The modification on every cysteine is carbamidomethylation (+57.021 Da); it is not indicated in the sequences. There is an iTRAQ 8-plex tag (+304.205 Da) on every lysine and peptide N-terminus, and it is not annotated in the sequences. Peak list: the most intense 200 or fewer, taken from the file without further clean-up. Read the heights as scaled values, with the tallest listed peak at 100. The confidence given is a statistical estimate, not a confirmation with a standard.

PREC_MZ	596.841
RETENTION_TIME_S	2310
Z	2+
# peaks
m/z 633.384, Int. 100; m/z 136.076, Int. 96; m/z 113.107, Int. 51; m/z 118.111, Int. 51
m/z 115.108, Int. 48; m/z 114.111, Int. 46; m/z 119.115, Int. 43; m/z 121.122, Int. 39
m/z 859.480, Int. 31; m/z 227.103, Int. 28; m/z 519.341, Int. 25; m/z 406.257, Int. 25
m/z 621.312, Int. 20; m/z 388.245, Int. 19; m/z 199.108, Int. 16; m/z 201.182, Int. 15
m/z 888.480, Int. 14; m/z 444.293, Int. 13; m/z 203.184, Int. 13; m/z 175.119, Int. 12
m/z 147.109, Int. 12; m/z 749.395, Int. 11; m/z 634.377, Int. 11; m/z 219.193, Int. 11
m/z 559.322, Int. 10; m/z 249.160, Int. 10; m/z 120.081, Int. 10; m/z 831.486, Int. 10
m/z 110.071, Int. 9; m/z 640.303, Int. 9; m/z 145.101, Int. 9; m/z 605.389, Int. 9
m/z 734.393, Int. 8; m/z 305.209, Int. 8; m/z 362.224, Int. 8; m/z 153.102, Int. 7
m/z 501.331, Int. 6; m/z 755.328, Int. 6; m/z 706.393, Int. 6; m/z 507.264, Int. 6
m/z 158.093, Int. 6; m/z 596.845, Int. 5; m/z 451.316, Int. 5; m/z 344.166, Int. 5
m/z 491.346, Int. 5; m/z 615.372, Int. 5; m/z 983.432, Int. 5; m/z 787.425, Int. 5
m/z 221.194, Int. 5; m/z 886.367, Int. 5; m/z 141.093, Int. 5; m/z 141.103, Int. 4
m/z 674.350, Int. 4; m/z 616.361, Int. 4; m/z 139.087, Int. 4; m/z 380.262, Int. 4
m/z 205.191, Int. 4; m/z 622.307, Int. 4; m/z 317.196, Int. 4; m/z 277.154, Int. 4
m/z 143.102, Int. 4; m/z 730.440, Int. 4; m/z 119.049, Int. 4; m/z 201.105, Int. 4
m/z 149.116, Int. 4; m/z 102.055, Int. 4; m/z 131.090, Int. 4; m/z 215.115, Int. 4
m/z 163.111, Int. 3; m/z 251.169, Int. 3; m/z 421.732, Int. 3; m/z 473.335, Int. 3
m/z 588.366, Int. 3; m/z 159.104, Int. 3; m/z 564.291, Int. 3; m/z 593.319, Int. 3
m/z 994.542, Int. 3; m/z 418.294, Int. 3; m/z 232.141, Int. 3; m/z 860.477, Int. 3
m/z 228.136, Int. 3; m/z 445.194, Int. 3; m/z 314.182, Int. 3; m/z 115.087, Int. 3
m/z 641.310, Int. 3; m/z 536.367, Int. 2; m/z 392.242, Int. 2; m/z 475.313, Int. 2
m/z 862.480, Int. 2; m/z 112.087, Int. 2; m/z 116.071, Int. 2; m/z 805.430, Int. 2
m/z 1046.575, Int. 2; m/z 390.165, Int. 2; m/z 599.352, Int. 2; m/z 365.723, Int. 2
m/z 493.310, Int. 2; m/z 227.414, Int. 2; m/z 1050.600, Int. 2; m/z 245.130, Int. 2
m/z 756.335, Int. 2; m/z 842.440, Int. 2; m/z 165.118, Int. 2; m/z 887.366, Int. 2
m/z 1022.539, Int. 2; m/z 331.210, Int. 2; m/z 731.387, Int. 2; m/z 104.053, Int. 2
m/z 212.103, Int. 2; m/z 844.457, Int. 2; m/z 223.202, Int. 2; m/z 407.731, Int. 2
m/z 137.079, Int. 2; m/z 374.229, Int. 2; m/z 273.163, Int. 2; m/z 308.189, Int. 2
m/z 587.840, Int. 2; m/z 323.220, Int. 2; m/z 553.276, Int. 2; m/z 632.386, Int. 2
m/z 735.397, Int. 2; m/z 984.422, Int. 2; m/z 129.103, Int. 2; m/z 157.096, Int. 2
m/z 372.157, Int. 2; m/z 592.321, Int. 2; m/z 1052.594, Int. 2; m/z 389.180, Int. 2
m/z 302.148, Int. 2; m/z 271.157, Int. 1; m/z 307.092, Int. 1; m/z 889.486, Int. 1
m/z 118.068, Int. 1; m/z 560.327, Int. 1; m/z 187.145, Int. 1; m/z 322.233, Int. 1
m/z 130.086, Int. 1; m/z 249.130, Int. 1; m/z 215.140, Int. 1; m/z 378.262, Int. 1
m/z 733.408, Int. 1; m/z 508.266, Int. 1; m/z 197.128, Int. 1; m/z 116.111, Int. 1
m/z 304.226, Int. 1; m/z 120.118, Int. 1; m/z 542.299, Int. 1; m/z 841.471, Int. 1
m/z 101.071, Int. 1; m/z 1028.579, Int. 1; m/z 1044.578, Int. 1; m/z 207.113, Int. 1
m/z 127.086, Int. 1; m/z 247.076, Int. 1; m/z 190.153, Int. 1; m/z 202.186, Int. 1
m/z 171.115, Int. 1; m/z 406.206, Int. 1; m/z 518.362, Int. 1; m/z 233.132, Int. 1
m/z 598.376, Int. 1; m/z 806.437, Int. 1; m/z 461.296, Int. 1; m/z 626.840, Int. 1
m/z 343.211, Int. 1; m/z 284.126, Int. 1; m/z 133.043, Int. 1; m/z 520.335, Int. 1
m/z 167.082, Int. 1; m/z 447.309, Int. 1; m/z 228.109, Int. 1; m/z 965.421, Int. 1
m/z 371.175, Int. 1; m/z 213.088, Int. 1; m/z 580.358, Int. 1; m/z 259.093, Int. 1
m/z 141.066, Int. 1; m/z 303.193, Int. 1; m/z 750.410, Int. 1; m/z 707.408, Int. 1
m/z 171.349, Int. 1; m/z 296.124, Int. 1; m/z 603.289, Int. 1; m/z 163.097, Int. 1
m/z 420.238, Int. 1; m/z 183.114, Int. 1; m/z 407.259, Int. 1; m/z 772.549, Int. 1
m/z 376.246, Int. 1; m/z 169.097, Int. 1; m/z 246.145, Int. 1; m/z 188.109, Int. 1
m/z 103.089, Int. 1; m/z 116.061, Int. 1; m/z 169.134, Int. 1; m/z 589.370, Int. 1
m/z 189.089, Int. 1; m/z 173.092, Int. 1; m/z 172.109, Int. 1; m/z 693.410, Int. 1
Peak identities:
175.119 y(1)
232.141 y(2)
331.210 y(3)
444.293 y(4)
559.322 y(5)
674.350 y(6)
787.425 y(7)
406.257 b(1)
519.341 b(2)
634.377 b(3)
749.395 b(4)
862.480 b(5)
158.093 y(1)-17
215.115 y(2)-17
314.182 y(3)-17
542.299 y(5)-17
271.157 y(5)-18(2+)
501.331 b(2)-18
616.361 b(3)-18
731.387 b(4)-18
844.457 b(5)-18
378.262 a(1)
491.346 a(2)
587.840 parent-18(2+)
596.845 parent(2+)
112.087 imm R-17
113.107 reporter
114.111 reporter
115.108 reporter
116.111 reporter
118.111 reporter
119.115 reporter
120.118 reporter
121.122 reporter
407.259 b(1) isotope
560.327 y(5) isotope
Ranking:
#1 TLDDIVGR [near certain]
Explained intensity: 37%
Cleavages seen: 7 of 7
Protein: Dystonin (DST, A0A452G6L7)
Location: 4056-4063
Species: Capra hircus

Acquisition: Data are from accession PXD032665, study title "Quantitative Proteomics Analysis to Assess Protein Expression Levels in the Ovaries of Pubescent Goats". Species sampled: Capra hircus. Conditions of this sample: strain: Anhui white goat; material: ovary; itraq mix: prepubertal and pubertal ovaries. For digestion, trypsin was used. Acquired on Q Exactive HF.